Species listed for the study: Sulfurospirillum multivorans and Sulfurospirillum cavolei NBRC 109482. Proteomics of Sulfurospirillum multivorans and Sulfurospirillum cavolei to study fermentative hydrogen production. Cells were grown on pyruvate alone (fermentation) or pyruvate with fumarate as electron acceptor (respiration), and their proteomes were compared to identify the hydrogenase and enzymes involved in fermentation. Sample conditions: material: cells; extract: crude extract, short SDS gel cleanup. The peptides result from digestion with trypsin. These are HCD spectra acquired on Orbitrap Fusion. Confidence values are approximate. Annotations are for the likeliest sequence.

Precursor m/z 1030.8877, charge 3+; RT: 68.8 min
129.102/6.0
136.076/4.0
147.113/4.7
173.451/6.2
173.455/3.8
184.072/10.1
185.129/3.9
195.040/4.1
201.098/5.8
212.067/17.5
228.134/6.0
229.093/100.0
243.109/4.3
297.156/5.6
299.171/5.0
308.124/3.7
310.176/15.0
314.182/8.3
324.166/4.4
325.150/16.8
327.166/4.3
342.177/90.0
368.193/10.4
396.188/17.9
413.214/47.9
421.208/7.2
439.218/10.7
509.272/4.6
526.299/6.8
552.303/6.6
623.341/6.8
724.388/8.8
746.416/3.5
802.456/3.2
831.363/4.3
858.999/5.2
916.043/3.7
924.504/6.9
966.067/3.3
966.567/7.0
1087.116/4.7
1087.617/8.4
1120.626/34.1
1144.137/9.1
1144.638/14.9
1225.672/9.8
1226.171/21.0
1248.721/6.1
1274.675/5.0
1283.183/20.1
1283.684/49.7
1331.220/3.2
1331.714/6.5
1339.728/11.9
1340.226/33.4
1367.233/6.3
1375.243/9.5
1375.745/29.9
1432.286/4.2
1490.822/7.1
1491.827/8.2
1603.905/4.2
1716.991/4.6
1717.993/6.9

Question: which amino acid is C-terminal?
That is lysine (K).

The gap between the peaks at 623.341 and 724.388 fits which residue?
It works out to 101.047, which fits threonine (T) (residue mass 101.048).

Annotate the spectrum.
y1 +K = 147.113 | y2 +Y = 310.176 | y3 +E = 439.218 | y4 +I = 552.303 | y5 +A = 623.341 | y6 +T = 724.388 | y8 +SL = 924.504 | y10 +PV = 1120.626 | y11 +K = 1248.721 | y13 +NQ = 1490.822 | y14 +L = 1603.905 | y14^2 = 802.456 | y15 +L = 1716.991 | y15^2 = 858.999 | y17^2 +TI = 966.067 | y19^2 +NQ = 1087.116 | y20^2 +N = 1144.137 | y21^2 +Y = 1225.672 | y22^2 +D = 1283.183 | y23^2 +I = 1339.728 | y24^2 +A = 1375.243 | b2 +NN = 229.093 | b3 +L = 342.177 | b4 +A = 413.214 | b5 +I = 526.299 | y1-H2O = 129.102 | y3-H2O = 421.208 | y22-NH3^2 = 1274.675 | y23-NH3^2 = 1331.220 | b2-NH3 = 212.067 | b3-H2O = 324.166 | b3-NH3 = 325.150 | b4-NH3 = 396.188 | b5-NH3 = 509.272 | a2 = 201.098 | a3 = 314.182 | internal-LA = 185.129 | internal-NL = 228.134 | internal-NQ = 243.109 | internal-NLA = 299.171 | imm(Y) = 136.076 | y17^2+i = 966.567 | y19^2+i = 1087.617 | y20^2+i = 1144.638 | y21^2+i = 1226.171 | y22^2+i = 1283.684 | y23-NH3^2+i = 1331.714 | y23^2+i = 1340.226 | y24^2+i = 1375.745 | y13+i = 1491.827 | y15+i = 1717.993

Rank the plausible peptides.
NNLAIDYNNQTILLNQKPVSLTAIEYK
ID confidence: 0.99